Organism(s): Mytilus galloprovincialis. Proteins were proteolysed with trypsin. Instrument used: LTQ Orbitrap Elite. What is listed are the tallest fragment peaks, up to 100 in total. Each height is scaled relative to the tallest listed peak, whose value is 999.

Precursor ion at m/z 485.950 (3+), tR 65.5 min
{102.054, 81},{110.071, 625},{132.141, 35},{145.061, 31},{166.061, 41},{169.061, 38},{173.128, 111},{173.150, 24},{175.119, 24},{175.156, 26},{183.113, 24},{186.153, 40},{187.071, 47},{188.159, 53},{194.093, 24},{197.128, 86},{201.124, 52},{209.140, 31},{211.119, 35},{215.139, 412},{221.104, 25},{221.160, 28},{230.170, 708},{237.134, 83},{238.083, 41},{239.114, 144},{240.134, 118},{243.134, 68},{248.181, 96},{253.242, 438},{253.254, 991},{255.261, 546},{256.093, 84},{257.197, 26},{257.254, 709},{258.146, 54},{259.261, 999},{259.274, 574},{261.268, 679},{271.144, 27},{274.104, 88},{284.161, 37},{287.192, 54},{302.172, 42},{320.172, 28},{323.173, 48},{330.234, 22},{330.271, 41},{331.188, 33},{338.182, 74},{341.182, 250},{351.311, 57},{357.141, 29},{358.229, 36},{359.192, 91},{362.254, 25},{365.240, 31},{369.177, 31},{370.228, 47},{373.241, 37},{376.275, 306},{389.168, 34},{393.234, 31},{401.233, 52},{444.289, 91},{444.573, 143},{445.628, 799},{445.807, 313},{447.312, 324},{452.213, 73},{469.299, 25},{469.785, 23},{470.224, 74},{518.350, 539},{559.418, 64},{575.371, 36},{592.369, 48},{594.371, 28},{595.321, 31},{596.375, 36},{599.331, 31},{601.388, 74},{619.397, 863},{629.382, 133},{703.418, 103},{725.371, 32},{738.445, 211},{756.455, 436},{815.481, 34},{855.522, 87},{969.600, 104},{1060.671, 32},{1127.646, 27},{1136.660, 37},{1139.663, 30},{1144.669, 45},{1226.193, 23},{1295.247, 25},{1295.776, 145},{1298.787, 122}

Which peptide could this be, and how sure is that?
IEGSLTVHTAAK(tmt) 0.99

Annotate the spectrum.
102.05 = E immonium, 110.07 = H immonium, 215.14 = a2, 230.17 = cleaved tag, 240.13 = internal GSL-H2O, 243.13 = b2, 256.09 = internal EGS-H2O, 258.15 = internal GSL, 274.10 = internal EGS, 284.16 = internal SLT-H2O, 302.17 = internal SLT, 320.17 = internal TVH-H2O, 338.18 = internal TVH, 359.19 = internal GSLT, 369.18 = b4-H2O, 376.28 = y1, 447.31 = y2, 469.79 = y7-H2O++, 518.35 = y3, 601.39 = y4-H2O, 619.40 = y4, 738.45 = y5-H2O, 756.46 = y5, 855.52 = y6, 1139.66 = y9-NH3